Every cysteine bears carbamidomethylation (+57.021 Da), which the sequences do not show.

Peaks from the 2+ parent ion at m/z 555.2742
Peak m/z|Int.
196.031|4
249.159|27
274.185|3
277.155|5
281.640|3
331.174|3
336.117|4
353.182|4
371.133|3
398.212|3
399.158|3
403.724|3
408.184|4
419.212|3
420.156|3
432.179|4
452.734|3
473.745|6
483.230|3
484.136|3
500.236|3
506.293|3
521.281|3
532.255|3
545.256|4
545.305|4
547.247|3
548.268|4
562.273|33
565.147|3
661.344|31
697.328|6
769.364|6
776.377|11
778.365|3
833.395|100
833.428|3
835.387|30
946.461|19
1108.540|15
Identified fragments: y4 at 562.27, y4(2+) at 281.64, y5 +V at 661.34, y5(2+) at 331.17, y6 +D at 776.38, y7 +G at 833.40, y8 +L at 946.46, y8(2+) at 473.75, b2 +YL at 277.16, b5 +GDV at 548.27, y4-NH3 at 545.26, a2 at 249.16
Sequence: YLGDVCNIR
Match confidence: 99%
Competing matches: none
Mods: only the fixed ones
Formula: C47H76N14O15S
Mass error: +0.3 ppm
Cleavages seen: 5 of 8
Protein: Acylamino-acid-releasing enzyme (CCNA_03839, A0A0H3CEH6)
Taxon: Caulobacter vibrioides
Measured neutral mass: 1108.534 Da

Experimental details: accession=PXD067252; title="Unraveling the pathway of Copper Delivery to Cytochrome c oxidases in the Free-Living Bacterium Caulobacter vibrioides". Organism of origin: Caulobacter vibrioides NA1000. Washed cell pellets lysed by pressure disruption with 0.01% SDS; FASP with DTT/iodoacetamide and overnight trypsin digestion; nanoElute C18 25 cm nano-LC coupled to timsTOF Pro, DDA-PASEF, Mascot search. Conditions of this sample: strain: NA1000; material: whole cells. The peptides result from digestion with trypsin. Instrument | timsTOF Pro.